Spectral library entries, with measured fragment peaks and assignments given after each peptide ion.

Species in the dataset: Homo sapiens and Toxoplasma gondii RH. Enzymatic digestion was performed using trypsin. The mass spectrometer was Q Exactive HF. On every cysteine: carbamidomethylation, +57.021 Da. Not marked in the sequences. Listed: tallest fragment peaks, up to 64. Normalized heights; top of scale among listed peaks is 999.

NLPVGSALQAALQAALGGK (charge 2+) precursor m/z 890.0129
120.0812 : 51
129.1027 : 38 (y1-H2O)
136.0762 : 42
169.0973 : 39
169.1341 : 126 (int PV-CO)
171.1139 : 40 (int LG)
175.1196 : 76
197.1288 : 67 (int PV)
200.1401 : 145 (a2)
213.0875 : 48
215.1399 : 63
227.1763 : 43
228.1343 : 34 (b2)
230.0777 : 33
240.1358 : 144
242.1509 : 146 (int LQ)
243.1352 : 46
254.1508 : 78 (int PVG)
258.1465 : 94
261.1573 : 140 (y3)
270.1471 : 51
276.1631 : 43
289.2360 : 50
300.1580 : 47
311.1728 : 54
313.1888 : 96 (int ALQ)
325.1862 : 101 (b3)
341.1859 : 64
343.1614 : 73
346.1306 : 62
363.1994 : 188
374.2401 : 130 (y4)
384.2259 : 73 (int ALQA)
394.2083 : 179
426.1968 : 77
445.2801 : 180 (y5)
478.2221 : 146
497.3090 : 99
505.2731 : 102
512.2713 : 117
516.3179 : 249 (y6)
525.2928 : 123
565.2564 : 272
644.3690 : 221 (y7)
663.5245 : 167
678.3445 : 742
757.4648 : 202 (y8)
767.4305 : 487 (y17-H2O++)
776.4244 : 314
793.3679 : 433
828.4956 : 809 (y9)
842.4063 : 285
855.8004 : 269
899.5285 : 754 (y10)
906.4425 : 422
908.5015 : 476
974.0966 : 353
1024.4529 : 521
1027.5894 : 806 (y11)
1036.5992 : 526
1046.4901 : 345
1140.6628 : 684 (y12)
1152.5028 : 517
1355.7622 : 999 (y15)
Probability correct: 99%

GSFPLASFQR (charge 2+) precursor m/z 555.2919
110.0719 : 47
120.0813 : 111 (immonium F)
129.1028 : 32
136.0761 : 36
147.1134 : 25
157.1341 : 42
175.1194 : 56 (y1)
183.1498 : 58
200.1038 : 71
201.1238 : 33
211.1450 : 47
215.1387 : 24
229.1199 : 24
233.1656 : 76
242.1502 : 30
243.1390 : 28
244.0933 : 43
261.1591 : 31
271.1405 : 46
285.1925 : 41
313.1880 : 38
315.1323 : 49
326.1461 : 45
354.1450 : 139
357.1786 : 39
372.1488 : 70
383.1942 : 51
398.1705 : 42
415.1996 : 36
425.1737 : 69
440.2154 : 53
443.1880 : 157
450.2494 : 26 (y3)
451.2319 : 74
456.3210 : 66
466.2402 : 44
485.2393 : 25
511.2608 : 41
528.2787 : 28
537.2743 : 183 (y4)
538.2625 : 67
575.3130 : 45
578.2332 : 24
590.3101 : 25 (y5-H2O)
603.2969 : 124
608.3176 : 414 (y5)
620.3122 : 27
623.2811 : 127
649.2966 : 96
664.7881 : 34
704.3715 : 32 (y6-NH3)
716.3877 : 67
721.4002 : 338 (y6)
734.3408 : 41
738.3068 : 390
748.3655 : 74
770.4554 : 59
783.4075 : 51
818.4542 : 999 (y7)
829.4810 : 58
851.3911 : 541
866.4528 : 64
887.4494 : 68
1031.5352 : 318
Probability correct: 99%

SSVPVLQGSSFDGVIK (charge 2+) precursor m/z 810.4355
120.0813 : 83 (immonium F)
129.1026 : 94 (y1-H2O)
136.0761 : 54
147.1133 : 52 (y1)
169.1342 : 70
175.1194 : 79
197.1292 : 84
416.2875 : 94 (y4)
451.1828 : 62
531.3125 : 115 (y5)
545.3120 : 82
553.3142 : 124
554.2902 : 55
570.3359 : 175
615.2875 : 50
621.2977 : 86
625.3372 : 174 (y12++)
648.3410 : 56
655.3726 : 53
659.3155 : 61
666.3502 : 73
682.3420 : 182
688.3447 : 137
697.3176 : 74
701.3739 : 205
725.3606 : 86
739.3637 : 120
741.3676 : 79
746.3847 : 591
765.4186 : 105 (y7)
783.4097 : 80
792.3747 : 286
794.3951 : 117
800.4412 : 118
802.3976 : 153
835.3926 : 84
852.4363 : 278 (y8)
862.4202 : 90
871.3903 : 80
874.4295 : 98
878.4482 : 78
899.4624 : 186
904.4523 : 97
909.4650 : 496 (y9)
915.4523 : 105
920.4622 : 93
929.4850 : 231
931.4820 : 369
967.4742 : 167
975.4966 : 160
1017.5425 : 144
1020.4984 : 419 (y10-NH3)
1032.5225 : 374
1037.5280 : 184 (y10)
1044.5128 : 355
1094.5107 : 153
1104.5155 : 137
1150.6115 : 670 (y11)
1179.6071 : 355
1191.5726 : 294
1217.6504 : 321
1276.6426 : 249
1346.7260 : 286 (y13)
1379.6722 : 999
Probability correct: 99%